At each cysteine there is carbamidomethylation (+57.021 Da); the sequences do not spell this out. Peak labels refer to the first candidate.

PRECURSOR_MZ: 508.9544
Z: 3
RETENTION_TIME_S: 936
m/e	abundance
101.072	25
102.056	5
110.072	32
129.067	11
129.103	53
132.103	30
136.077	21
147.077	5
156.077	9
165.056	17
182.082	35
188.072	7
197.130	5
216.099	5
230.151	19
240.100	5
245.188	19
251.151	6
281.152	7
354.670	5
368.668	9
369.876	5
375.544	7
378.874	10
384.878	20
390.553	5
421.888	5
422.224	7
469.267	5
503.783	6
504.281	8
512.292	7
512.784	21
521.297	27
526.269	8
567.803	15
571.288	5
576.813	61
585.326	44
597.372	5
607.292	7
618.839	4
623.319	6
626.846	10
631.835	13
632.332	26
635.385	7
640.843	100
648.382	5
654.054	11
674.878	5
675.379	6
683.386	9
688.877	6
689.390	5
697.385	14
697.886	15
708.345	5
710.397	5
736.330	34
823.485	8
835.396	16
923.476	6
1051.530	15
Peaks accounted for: Imm-Q at 101.072 | Imm-H at 110.072 | y_1 at 132.103 | SQ internal at 216.099 | b_2 at 230.151 | y_2 at 245.188 | HL internal at 251.151 | b_9++ at 469.267 | b_10-H2O++ at 503.783 | b_10++ at 512.784 | b_11-H2O++ at 567.803 | b_11++ at 576.813 | b_12-H2O++ at 631.835 | b_12-NH3++ at 632.332 | b_12++ at 640.843 | b_13-NH3++ at 688.877 | b_13-NH3++ 13C at 689.390 | b_13++ at 697.385 | b_13++ 13C at 697.886 | b_6 at 710.397 | b_7 at 823.485
Putative peptide: TKSKQHLGGSQQLL (confidence 99%)
Modifications: none | Molecular formula: C65H113N21O21 | Precursor mass error: -0.4 ppm | Matched intensity: 46% | Cleavages seen: 8 of 13 | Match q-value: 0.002 | Species: Homo sapiens | Measured neutral mass: 1523.841 Da | Cleavage: one end was not made by the enzyme | Residues whose order the peaks leave open: T1-K2, S3-H6

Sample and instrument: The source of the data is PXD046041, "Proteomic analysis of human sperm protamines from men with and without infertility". This one is from Homo sapiens. Experimental condition: material: sperm; extract: acid-extracted protamines, gel bands of protamine 1 and 2. For digestion, chymotrypsin was used. Instrument | Orbitrap Fusion Lumos.